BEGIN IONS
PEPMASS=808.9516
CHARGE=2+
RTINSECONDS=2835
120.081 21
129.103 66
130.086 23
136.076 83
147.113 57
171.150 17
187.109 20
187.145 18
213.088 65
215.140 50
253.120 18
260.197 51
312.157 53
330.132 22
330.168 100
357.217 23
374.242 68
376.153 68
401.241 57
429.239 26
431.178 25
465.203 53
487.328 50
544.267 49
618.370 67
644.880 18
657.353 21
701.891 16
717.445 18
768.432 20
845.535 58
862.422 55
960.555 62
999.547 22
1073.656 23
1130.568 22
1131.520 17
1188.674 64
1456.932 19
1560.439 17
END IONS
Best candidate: ITDVDIDKVMINLK
Probability correct: 99%
Formula: C71H125N17O23S | Explained intensity: 69% | Bond coverage: 12 of 13 | Source protein: Mediator of RNA polymerase II transcription subunit 16 (MED16, Q9Y2X0) | Location: 587-600 | Precursor neutral mass: 1615.889 Da
What each peak is: {"y1-H2O": 129.103, "y1-NH3": 130.086, "y1": 147.113, "a2": 187.145, "b2": 215.140, "y2": 260.197, "b3-H2O": 312.157, "DVD internal": 330.132, "b3": 330.168, "y3-NH3": 357.217, "y3": 374.242, "a4": 401.241, "b4": 429.239, "TDVD internal": 431.178, "y4": 487.328, "b5": 544.267, "y5": 618.370, "b6": 657.353, "y12^2+": 701.891, "y6": 717.445, "y7": 845.535, "y8": 960.555, "b9": 999.547, "y9": 1073.656, "b10": 1130.568, "y10": 1188.674}

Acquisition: The material is from Homo sapiens. The digesting enzyme was trypsin. The method of fragmentation was HCD.